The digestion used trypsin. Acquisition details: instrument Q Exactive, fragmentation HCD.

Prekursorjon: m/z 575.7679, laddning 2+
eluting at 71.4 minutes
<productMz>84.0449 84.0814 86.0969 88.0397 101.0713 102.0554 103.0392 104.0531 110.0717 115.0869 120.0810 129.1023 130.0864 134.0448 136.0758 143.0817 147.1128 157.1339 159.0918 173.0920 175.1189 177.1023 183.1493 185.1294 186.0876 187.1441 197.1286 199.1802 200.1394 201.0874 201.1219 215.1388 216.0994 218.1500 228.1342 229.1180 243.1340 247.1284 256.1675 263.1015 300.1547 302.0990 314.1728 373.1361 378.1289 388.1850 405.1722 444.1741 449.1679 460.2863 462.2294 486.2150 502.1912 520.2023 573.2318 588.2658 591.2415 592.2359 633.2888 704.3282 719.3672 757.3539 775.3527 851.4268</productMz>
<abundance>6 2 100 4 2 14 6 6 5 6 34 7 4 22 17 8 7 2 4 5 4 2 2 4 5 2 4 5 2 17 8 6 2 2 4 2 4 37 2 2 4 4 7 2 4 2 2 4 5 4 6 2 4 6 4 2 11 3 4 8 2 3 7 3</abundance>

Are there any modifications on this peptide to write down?
No, there is none to report.

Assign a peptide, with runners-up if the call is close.
AAFDDAIAELD (confidence 0.99)

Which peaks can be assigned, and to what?
86.0969 -> imm(L/I); 247.1284 -> y2; 120.0810 -> imm(F); 134.0448 -> y1; 201.0874 -> int AE; 102.0554 -> imm(E); 591.2415 -> b6; 704.3282 -> b7; 143.0817 -> b2; 775.3527 -> b8; 314.1728 -> int IAE; 115.0869 -> a2; 215.1388 -> int EL-28; 84.0449 -> imm(E-18); 520.2023 -> b5; 173.0920 -> int AE-28; 449.1679 -> int AFDD; 502.1912 -> b5-18; 88.0397 -> imm(D); 302.0990 -> int DDA; 573.2318 -> b6-18; 378.1289 -> int FDD; 185.1294 -> int AI; 300.1547 -> int DAI; 243.1340 -> int EL; 757.3539 -> b8-18; 263.1015 -> int FD; 405.1722 -> b4; 229.1180 -> y2-18; 256.1675 -> int AIA; 157.1339 -> int AI-28

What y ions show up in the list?
y1 and y2.

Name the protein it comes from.
14-3-3 protein epsilon (PSYICH_LOCUS3145, A0A9P0CH04), residues 197 to 207.

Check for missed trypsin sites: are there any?
Zero missed sites.

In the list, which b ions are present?
b2, b4, b5, b6, b7 and b8.